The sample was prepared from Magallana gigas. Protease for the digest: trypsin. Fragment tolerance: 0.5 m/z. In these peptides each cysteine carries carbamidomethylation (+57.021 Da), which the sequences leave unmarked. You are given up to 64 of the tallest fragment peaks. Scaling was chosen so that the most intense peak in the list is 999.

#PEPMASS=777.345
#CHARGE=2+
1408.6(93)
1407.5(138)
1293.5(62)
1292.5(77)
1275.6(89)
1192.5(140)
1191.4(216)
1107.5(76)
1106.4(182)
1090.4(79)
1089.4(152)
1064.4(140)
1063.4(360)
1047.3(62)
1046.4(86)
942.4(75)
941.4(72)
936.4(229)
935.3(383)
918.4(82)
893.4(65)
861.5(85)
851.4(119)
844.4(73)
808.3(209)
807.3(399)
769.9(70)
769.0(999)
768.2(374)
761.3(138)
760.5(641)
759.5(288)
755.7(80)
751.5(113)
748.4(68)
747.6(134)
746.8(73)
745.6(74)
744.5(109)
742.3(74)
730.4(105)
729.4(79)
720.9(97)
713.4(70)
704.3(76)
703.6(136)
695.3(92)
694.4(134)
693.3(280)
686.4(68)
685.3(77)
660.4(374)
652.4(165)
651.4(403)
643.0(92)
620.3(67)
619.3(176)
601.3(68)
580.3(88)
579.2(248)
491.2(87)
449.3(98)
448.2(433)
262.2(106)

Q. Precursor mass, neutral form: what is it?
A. By the relation M = (m/z − 1.00728) × 2, M is 1552.675 Da.

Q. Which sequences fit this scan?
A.
- FSQQQQNNMWDK	0.99

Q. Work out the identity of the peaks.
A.
mz,ion
262.2,y2+
448.2,y3+
579.2,y4+
693.3,y5+
807.3,y6+
935.3,y7+
1063.4,y8+
1191.4,y9+
660.4,y10++
491.2,b4+
619.3,b5+
861.5,b7+
1106.4,b9+
1292.5,b10+
1407.5,b11+
918.4,y7-NH3+
1046.4,y8-NH3+
651.4,y10-H2O++
601.3,b5-H2O+
729.4,b6-H2O+
844.4,b7-NH3+
1089.4,b9-NH3+
1275.6,b10-NH3+
768.2,parent-H2O++
449.3,y3+ M+1
580.3,y4+ M+1
620.3,b5+ M+1
694.4,y5+ M+1
808.3,y6+ M+1
936.4,y7+ M+1
1047.3,y8-NH3+ M+1
1064.4,y8+ M+1
1090.4,b9-NH3+ M+1
1107.5,b9+ M+1
1192.5,y9+ M+1
1293.5,b10+ M+1
1408.6,b11+ M+1